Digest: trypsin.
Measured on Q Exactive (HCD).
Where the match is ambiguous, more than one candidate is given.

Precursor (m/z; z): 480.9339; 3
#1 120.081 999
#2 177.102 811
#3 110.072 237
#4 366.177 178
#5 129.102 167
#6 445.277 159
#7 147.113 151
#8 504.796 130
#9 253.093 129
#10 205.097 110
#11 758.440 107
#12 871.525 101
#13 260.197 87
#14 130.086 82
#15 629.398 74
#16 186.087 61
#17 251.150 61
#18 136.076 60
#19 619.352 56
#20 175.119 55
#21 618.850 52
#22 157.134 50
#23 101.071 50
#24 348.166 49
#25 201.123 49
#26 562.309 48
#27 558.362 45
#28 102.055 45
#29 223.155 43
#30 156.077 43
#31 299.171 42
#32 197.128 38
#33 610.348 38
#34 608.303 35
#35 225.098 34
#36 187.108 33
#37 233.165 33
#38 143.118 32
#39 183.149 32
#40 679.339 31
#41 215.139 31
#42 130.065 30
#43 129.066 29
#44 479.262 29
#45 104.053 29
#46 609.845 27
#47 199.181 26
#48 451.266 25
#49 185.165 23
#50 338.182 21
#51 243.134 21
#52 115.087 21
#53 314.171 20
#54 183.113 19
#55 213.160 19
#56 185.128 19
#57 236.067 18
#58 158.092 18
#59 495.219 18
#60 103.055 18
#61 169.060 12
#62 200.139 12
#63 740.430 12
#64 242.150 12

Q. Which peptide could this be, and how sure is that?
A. GFLDHLEAIGQLK
Certainty: 99%

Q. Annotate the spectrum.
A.
101.071,imm Q
102.055,imm E
110.072,imm H
120.081,imm F
129.102,y1-H2O
130.086,y1-NH3
147.113,y1
157.134,int AI-CO
158.092,int GQ-CO
177.102,a2
185.128,int AI
186.087,int GQ
205.097,b2
215.139,int LE-CO
223.155,int HL-CO
225.098,int DH-CO
242.150,int QL
243.134,int LE
251.150,int HL
253.093,int DH
260.197,y2
299.171,int IGQ
314.171,int LEA
366.177,int LDH
445.277,y4
479.262,int LDHL
495.219,int DHLE
504.796,y9 2+
558.362,y5
562.309,y10 2+
609.845,y11-H2O 2+
610.348,y11-H2O 2+ M+1
618.850,y11 2+
619.352,y11 2+ M+1
629.398,y6
740.430,y7-H2O
758.440,y7
871.525,y8